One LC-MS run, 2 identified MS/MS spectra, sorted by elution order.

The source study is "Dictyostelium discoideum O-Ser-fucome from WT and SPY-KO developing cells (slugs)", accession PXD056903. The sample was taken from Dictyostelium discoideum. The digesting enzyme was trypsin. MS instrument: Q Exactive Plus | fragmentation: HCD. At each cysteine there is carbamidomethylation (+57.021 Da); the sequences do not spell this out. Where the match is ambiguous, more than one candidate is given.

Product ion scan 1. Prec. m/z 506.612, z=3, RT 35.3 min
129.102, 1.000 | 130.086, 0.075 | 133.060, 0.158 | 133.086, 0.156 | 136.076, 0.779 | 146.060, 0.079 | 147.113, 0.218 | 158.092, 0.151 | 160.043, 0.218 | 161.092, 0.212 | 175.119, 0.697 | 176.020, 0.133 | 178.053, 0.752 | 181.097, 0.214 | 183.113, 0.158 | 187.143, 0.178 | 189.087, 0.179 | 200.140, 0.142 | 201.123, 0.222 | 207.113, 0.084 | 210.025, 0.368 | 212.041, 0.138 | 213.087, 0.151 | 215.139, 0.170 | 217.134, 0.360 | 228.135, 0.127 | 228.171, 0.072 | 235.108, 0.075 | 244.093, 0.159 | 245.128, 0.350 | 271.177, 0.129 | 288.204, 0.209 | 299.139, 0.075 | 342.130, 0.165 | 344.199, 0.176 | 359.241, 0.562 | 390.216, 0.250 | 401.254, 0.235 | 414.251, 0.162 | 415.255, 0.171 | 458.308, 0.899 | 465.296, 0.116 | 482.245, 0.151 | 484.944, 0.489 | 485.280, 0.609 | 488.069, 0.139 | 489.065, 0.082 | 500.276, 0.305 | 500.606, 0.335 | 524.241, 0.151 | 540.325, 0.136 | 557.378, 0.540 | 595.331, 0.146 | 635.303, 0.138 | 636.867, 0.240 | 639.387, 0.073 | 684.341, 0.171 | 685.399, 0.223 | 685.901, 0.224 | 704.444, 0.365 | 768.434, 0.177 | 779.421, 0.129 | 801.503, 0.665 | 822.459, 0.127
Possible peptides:
#1 M(ox)PDEVKPFVVAIR picked at isotope +1: 99%
Fragment assignments:
* 158.092 = y1-NH3+
* 175.119 = y1+
* 181.097 = b2-CH4SO+
* 271.177 = y2-NH3+
* 288.204 = y2+
* 342.130 = int(PDE)
* 344.199 = int(PFV)
* 359.241 = y3+
* 401.254 = y7++
* 458.308 = y4+
* 465.296 = y8++
* 484.944 = parent-CH4SO+++
* 485.280 = parent-CH4SO+++ iso1
* 500.276 = parent-H2O+++
* 500.606 = parent-NH3+++
* 557.378 = y5+
* 636.867 = y11++
* 685.399 = y12++
* 685.901 = y12++ iso1
* 704.444 = y6+
* 801.503 = y7+

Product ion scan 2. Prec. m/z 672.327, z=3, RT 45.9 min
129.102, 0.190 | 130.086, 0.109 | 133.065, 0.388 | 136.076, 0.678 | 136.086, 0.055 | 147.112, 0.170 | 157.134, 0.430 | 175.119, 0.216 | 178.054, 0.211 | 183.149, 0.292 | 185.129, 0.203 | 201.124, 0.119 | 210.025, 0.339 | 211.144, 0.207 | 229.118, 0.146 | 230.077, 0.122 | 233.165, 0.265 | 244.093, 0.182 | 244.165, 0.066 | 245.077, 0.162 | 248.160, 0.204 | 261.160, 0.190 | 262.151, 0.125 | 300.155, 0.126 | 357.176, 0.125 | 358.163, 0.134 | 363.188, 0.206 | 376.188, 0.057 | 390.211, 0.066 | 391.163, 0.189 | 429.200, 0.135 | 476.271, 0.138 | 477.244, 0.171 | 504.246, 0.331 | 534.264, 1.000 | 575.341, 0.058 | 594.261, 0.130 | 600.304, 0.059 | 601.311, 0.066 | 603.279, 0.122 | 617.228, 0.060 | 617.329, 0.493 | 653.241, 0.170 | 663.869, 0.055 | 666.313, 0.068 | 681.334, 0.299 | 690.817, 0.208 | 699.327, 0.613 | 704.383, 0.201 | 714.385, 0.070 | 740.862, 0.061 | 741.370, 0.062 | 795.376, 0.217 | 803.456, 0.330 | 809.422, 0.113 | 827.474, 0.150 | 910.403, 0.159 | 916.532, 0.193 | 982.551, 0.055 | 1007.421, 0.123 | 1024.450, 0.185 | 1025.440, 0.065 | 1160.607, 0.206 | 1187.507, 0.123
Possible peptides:
#1 IFDQLPLYNDNFGSQSR picked at isotope +1: 99%
Fragment assignments:
* 136.076 = immonium Y
* 175.119 = y1+
* 183.149 = int(LP-CO)
* 211.144 = int(LP)
* 230.077 = int(ND)
* 233.165 = a2+
* 244.093 = int(DQ)
* 261.160 = b2+
* 262.151 = y2+
* 357.176 = int(DQL)
* 376.188 = b3+
* 390.211 = y3+
* 391.163 = int(FDQ)
* 477.244 = y4+
* 504.246 = b4+
* 534.264 = y5+
* 594.261 = y10++
* 600.304 = b5-NH3+
* 601.311 = b5-NH3+ iso1
* 603.279 = int(PLYND)
* 617.329 = b5+
* 666.313 = parent-NH3+++
* 681.334 = y6+
* 690.817 = y12-NH3++
* 699.327 = y12++
* 714.385 = b6+
* 795.376 = y7+
* 827.474 = b7+
* 910.403 = y8+
* 1007.421 = y9-NH3+
* 1024.450 = y9+
* 1187.507 = y10+